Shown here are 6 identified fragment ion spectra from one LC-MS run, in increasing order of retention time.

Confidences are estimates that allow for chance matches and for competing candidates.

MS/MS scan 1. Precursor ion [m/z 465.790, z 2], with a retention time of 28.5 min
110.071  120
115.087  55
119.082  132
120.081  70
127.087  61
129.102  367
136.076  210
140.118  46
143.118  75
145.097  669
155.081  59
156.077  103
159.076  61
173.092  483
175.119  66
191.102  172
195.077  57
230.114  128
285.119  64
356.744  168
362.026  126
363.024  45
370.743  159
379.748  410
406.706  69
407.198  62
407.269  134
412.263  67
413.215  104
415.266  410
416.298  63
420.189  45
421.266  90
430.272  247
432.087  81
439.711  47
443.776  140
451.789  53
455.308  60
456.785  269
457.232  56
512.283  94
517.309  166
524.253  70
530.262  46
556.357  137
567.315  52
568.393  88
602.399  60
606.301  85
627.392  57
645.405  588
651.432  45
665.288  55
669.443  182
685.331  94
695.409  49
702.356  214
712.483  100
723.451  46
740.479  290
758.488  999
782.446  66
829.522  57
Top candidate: TALKRGLTA
Estimated confidence: high, 98%
Formula: C40H75N13O12
Calculated mass: 929.5658 Da
Precursor neutral mass: 929.565 Da
Peak assignments:
145.097,a2
155.081,b2-H2O
173.092,b2
191.102,y2
370.743,b7^2
379.748,y7^2
412.263,b8-H2O^2
415.266,y8^2
421.266,b8^2
455.308,int. LKRG
456.785,precursor-H2O^2
517.309,y5
627.392,b6
645.405,y6
712.483,a7
723.451,b7-NH3
740.479,b7
758.488,y7
829.522,y8

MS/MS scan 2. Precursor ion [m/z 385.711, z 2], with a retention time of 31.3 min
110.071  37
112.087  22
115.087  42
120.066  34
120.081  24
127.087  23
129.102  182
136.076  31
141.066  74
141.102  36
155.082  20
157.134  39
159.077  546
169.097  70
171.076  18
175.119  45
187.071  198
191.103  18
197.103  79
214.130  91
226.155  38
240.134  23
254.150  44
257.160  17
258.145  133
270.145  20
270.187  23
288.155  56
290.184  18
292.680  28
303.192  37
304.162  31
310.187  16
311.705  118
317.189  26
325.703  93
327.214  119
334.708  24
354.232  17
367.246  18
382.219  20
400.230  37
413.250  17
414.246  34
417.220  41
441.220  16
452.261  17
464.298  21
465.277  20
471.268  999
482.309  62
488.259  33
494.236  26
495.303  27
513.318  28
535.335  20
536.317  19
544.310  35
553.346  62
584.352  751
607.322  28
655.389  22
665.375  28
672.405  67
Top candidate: DALGRPAA
Estimated confidence: fairly high, 95%
Formula: C32H55N11O11
Calculated mass: 769.4083 Da
Precursor neutral mass: 769.407 Da
Peak assignments:
112.087,Imm-R-NH3
141.102,int. PA-CO
159.077,a2
169.097,int. PA
187.071,b2
214.130,int. GR
240.134,y3-H2O
258.145,y3
292.680,y6^2
327.214,int. LGR
382.219,int. GRPA
414.246,y4
471.268,y5
584.352,y6
655.389,y7

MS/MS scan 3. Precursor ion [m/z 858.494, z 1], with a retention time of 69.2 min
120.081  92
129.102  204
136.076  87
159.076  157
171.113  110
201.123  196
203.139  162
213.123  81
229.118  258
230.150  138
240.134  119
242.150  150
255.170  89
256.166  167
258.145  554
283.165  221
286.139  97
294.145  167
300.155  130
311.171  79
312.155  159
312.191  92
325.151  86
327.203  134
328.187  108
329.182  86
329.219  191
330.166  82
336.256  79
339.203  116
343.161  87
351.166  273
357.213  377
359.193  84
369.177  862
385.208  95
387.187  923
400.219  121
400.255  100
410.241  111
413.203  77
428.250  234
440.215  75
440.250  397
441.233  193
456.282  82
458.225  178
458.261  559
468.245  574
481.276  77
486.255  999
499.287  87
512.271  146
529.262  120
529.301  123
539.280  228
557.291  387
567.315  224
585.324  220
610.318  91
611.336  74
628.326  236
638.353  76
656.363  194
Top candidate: EVTGVVAAL
Estimated confidence: fairly high, 95%
Formula: C38H67N9O13
Calculated mass: 857.4858 Da
Precursor neutral mass: 857.487 Da
Peak assignments:
201.123,a2
203.139,y2
229.118,b2
240.134,int. VTG-H2O
242.150,int. VAA
256.166,y3-H2O
258.145,int. VTG
327.203,int. GVVA
330.166,b3
357.213,int. VTGV
359.193,a4
369.177,b4-H2O
387.187,b4
458.261,a5
468.245,b5-H2O
486.255,b5
567.315,b6-H2O
585.324,b6
638.353,b7-H2O
656.363,b7

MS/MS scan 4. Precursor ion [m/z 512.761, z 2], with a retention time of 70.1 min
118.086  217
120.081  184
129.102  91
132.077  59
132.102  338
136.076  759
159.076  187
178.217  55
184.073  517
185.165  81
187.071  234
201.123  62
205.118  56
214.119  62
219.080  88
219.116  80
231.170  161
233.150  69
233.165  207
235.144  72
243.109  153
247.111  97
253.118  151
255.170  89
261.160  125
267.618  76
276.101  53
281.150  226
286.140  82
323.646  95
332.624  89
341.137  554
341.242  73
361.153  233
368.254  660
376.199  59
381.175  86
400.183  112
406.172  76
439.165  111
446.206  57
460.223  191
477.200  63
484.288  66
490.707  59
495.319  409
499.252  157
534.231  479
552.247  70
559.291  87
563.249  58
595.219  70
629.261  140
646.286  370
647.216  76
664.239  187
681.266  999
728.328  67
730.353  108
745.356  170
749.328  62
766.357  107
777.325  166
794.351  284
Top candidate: NQYQM(+15.99)LVL
Estimated confidence: fairly high, 95%
Formula: C45H73N11O14S
Calculated mass: 1023.5059 Da
Precursor neutral mass: 1023.507 Da
Peak assignments:
132.102,y1
136.076,Imm-Y
231.170,y2
243.109,b2
406.172,b3
439.165,int. YQM(+15.99)
534.231,b4
552.247,int. YQM(+15.99)L
664.239,b5-NH3
681.266,b5
730.353,b6-CH4SO
766.357,a6
777.325,b6-NH3
794.351,b6
Probable co-eluting peptide: DAVNVM(+15.99)VYV (2+, m/z 513.25): y1 118.086, b2 187.071, y2 281.150, b3 286.140, b4 400.183, b5 499.252, b6 646.286, b7 745.356

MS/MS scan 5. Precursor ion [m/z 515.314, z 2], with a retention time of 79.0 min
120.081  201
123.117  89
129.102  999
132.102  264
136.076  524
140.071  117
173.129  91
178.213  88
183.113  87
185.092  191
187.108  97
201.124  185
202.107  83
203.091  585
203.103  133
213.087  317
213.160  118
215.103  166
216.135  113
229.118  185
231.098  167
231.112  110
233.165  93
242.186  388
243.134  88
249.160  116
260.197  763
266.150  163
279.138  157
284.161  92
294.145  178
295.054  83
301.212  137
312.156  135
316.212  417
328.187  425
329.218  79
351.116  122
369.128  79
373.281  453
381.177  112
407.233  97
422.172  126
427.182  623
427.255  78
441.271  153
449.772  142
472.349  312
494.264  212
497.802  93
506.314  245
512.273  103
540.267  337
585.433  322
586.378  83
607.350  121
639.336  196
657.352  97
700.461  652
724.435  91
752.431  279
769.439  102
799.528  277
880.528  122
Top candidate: ETVDLVLKL
Estimated confidence: high, 99%
Formula: C47H84N10O15
Calculated mass: 1028.6118 Da
Precursor neutral mass: 1028.613 Da
Peak assignments:
132.102,y1
173.129,int. TV-CO
183.113,int. TV-H2O
187.108,int. VD-CO
201.124,int. TV
203.103,a2
213.087,b2-H2O
213.160,int. LV
215.103,int. VD
229.118,int. DL
231.098,b2
242.186,y2-H2O
260.197,y2
312.156,b3-H2O
328.187,int. VDL
373.281,y3
427.182,b4-H2O
427.255,int. VDLV
441.271,int. DLVL
472.349,y4
540.267,b5-H2O
585.433,y5
639.336,b6-H2O
657.352,b6
700.461,y6
799.528,y7

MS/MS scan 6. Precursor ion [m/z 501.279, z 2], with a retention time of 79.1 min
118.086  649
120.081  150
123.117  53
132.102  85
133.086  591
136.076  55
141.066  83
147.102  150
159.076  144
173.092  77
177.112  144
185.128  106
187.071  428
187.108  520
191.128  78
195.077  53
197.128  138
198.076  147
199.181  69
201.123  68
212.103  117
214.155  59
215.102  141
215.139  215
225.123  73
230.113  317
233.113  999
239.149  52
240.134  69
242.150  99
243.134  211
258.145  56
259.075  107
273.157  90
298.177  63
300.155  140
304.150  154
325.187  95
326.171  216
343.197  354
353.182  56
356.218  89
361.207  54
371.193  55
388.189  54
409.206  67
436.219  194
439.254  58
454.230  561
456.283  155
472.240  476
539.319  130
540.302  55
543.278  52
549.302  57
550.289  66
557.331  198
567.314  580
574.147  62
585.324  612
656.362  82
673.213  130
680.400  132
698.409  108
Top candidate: ELTQIIADV
Estimated confidence: high, 98%
Formula: C44H76N10O16
Calculated mass: 1000.5441 Da
Precursor neutral mass: 1000.543 Da
Peak assignments:
118.086,y1
159.076,int. AD-CO
185.128,int. IA
187.071,int. AD
212.103,int. TQ-H2O
214.155,int. QI-CO
215.102,y2-H2O
215.139,a2
225.123,b2-H2O
230.113,int. TQ
233.113,y2
242.150,int. QI
243.134,b2
300.155,int. IAD
304.150,y3
325.187,int. LTQ-H2O
326.171,b3-H2O
343.197,int. LTQ
454.230,b4-H2O
456.283,int. LTQI
472.240,b4
557.331,a5
567.314,b5-H2O
585.324,b5
680.400,b6-H2O
698.409,b6

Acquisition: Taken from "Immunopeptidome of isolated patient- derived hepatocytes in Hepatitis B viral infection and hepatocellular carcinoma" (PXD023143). Species: Homo sapiens. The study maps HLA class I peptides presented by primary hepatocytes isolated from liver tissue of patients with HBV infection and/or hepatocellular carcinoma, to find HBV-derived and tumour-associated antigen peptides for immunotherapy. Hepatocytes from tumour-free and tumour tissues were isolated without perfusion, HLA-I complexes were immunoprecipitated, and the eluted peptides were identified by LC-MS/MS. No protease was used to prepare these peptides. The spectra come from Orbitrap Fusion Lumos, and fragmentation was by HCD.